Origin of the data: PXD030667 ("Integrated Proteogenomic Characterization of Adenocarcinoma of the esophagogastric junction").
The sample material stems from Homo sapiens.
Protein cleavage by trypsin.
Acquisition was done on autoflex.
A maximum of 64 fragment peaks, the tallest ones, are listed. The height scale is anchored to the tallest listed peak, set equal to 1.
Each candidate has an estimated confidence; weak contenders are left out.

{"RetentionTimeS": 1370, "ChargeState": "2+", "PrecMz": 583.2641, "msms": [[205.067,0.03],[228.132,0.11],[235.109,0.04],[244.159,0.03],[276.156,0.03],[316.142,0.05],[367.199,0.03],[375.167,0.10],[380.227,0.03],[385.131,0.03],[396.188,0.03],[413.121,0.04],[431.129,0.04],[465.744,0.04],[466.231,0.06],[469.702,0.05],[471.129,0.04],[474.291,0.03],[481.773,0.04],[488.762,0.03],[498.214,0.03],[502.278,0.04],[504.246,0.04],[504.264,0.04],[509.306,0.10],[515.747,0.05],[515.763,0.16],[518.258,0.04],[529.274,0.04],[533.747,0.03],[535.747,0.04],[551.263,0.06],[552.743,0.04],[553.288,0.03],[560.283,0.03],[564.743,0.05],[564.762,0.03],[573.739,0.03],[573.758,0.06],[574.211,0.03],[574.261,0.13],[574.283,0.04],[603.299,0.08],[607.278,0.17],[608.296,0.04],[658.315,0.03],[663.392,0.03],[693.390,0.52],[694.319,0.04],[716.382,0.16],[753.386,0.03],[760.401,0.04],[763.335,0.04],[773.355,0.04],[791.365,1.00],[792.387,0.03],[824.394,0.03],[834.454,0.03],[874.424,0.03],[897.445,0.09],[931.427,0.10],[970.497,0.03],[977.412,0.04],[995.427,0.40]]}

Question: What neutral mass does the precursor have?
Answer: 1164.514 Da, calculated as (m/z − 1.00728) × 2.

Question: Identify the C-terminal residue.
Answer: K, lysine.

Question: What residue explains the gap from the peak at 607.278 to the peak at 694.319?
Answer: For a gap of 87.041, the match is serine (S), with residue mass 87.032.

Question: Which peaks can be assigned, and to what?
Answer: y7+ at 791.365; y7-H3PO4+ at 693.390; y9+ at 995.427; y5+ at 607.278; parent-H2O++ at 574.261; b3+ at 228.132; y9-CH4SO+ at 931.427; y5-H3PO4+ at 509.306; b4+ at 375.167; y9-H3PO4+ at 897.445; parent-CH4SO++ at 551.263; y8++ at 469.702; y7-H2O+ at 773.355; y9-H2O+ at 977.412; y6+ at 694.319; y7++ at 396.188; y9++ at 498.214; y2+ at 244.159; b9-H3PO4+ at 824.394

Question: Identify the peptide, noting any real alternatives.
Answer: AVGM(+15.99)PSPVS(+79.97)PK
Match confidence: 99%